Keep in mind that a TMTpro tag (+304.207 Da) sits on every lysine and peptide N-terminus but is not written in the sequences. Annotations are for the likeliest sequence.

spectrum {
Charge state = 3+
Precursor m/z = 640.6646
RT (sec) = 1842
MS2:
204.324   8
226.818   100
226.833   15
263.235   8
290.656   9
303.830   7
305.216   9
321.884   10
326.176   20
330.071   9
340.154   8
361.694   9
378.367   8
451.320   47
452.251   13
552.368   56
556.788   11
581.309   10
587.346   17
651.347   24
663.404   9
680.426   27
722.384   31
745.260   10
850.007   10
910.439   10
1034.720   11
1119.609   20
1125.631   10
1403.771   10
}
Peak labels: 451.32 [y1]; 552.37 [y2]; 680.43 [y3]; 452.25 [b1]; 651.35 [b3]; 722.38 [b4]; 663.40 [y3-NH3]; 587.35 [b3-CH4SO]; 305.22 [intact tag]
Candidates:
- M(ox)QAAQENM(ox)QTK: 99%
Modified residues: oxidation on M1 and oxidation on M8; Precursor error: -0.9 ppm; Protein: Uncharacterized protein (Bd0161, Q6MRC7); Protein positions: 384-394; Taxon: Bdellovibrio bacteriovorus; Measured neutral mass: 1918.972 Da; Order not fixed by the main ion series: Q2-A3, Q5-M8

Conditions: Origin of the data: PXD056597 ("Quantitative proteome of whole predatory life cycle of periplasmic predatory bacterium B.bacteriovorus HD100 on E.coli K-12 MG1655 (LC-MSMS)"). Sample source (organism): Bdellovibrio bacteriovorus HD100. Sample details: strain: HD100 and K-12 MG1655; material: cell pellet; genotype: wild type; medium: Ca/HEPES buffer. Digestion protease: trypsin. Source instrument: Orbitrap Fusion Lumos.